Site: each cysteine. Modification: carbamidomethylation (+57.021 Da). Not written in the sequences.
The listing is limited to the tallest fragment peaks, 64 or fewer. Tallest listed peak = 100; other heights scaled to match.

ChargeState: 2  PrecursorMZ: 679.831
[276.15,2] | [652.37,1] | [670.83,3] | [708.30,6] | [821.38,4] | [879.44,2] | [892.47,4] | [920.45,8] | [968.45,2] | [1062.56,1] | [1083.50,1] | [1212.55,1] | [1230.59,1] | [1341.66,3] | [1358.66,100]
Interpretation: RGYESDLVYEK (99%)
Modified residues: none
Elemental formula: C60H91N15O21
Explained intensity: 90%
Backbone bonds with an ion: 5 of 10
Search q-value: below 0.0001
Precursor neutral mass: 1357.647 Da
Peak assignments: 1358.66 [precursor], 920.45 [b8], 708.30 [b6], 821.38 [b7], 670.83 [precursor-H2O²⁺], 276.15 [y2], 1212.55 [b10], 1083.50 [b9]

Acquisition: Sampled organism(s): Flavobacterium johnsoniae. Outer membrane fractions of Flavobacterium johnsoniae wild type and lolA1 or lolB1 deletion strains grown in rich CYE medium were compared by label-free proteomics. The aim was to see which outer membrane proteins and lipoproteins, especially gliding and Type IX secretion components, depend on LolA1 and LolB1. The peptides result from digestion with trypsin. Data were collected on timsTOF Pro.